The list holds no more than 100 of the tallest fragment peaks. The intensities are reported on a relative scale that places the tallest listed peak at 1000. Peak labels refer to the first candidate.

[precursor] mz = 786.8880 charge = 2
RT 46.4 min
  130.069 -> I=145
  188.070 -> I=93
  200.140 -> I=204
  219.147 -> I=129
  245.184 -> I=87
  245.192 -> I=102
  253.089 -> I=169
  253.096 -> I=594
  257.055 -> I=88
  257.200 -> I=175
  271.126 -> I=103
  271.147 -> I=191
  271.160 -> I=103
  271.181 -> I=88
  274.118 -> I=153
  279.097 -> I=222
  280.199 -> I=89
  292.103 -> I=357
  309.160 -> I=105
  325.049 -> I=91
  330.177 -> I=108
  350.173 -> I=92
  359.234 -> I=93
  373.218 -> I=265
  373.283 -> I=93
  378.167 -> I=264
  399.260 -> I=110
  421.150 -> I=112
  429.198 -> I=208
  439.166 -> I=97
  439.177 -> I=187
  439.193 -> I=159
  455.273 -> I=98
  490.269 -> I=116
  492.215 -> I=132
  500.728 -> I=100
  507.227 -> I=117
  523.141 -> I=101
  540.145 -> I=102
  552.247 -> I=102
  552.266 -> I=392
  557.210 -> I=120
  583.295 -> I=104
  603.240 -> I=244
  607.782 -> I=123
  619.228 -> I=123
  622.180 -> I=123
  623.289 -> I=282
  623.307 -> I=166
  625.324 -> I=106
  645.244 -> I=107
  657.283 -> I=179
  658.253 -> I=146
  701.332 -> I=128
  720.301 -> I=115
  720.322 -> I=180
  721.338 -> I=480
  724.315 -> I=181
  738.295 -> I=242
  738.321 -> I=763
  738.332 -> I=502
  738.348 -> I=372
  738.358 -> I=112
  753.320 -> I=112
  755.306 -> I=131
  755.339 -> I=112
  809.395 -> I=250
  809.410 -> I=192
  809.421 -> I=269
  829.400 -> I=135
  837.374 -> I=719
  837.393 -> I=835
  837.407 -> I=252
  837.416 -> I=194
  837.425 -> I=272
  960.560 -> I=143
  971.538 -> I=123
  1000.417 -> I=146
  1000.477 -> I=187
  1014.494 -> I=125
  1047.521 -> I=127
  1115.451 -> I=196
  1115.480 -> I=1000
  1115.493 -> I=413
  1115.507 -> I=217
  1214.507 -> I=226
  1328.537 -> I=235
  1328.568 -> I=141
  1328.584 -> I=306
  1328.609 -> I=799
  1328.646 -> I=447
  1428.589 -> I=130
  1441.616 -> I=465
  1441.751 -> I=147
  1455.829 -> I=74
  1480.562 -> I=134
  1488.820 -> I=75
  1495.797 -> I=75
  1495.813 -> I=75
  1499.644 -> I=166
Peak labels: 245.184 y2 | 253.096 b2 | 359.234 y3 | 378.167 internal-DVY | 439.177 b3 | 500.728 b8(2+) | 552.266 b4 | 607.782 b10(2+) | 623.289 b5 | 720.301 b6-18 | 721.338 b12(2+) | 738.321 b6 | 809.395 a7 | 837.393 b7 | 1115.480 b9 | 1328.584 b11
Peptide call: HDWLADVYDVNIL
Reliability: 99%
Chemical formula: C73H105N17O22; Calculated mass: 1571.7620 Da; Precursor mass error: -0.4 ppm; Share of listed intensity explained: 28%; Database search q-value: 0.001; Source protein: Lysosomal acid lipase/cholesteryl ester hydrolase (LIPA, P38571); Position in protein: 344-356; Species: Homo sapiens

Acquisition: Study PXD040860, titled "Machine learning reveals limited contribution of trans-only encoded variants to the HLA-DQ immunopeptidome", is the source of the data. Organism(s): Homo sapiens. Sample conditions: run type: fraction series; strain: IHW09063; material: HLA-homozygous B lymphoblastoid cells; medium: RPMI with 15% fetal bovine serum and sodium pyruvate; extract: HLA-DQ-bound peptides (SPVL3 antibody affinity eluate); fraction: RP-HPLC fraction 26. The spectra come from peptides that were not subjected to protease digestion. Measured on TripleTOF 5600.